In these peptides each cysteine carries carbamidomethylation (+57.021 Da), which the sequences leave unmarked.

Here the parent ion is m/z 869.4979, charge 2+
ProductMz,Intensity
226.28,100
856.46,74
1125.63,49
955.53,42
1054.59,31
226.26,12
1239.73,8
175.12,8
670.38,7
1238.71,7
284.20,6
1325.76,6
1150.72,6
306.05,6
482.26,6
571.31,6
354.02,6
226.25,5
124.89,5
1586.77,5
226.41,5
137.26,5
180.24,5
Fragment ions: {"y1": 175.12, "y8": 856.46, "y9": 955.53, "y10": 1054.59, "y11": 1125.63, "y12": 1238.71, "y13": 1325.76, "b3": 284.20, "b5-H2O": 482.26}
Peptide matches:
#1 LGLESLAVVPVSQAQAR, 99%
Monoisotopic mass: 1736.9785 Da
Share of listed intensity explained: 56%
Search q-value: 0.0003
Measured neutral mass: 1736.981 Da
Stretches of unproven order: L1-L3, P10-A16

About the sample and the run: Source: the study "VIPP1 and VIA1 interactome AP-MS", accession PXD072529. Species listed for the study: Synechocystis sp. PCC 6803 and Chlamydomonas reinhardtii. Sample details: extract: co-immunoprecipitation eluate, in-gel trypsin digest. enzyme=trypsin. Frag. method: HCD.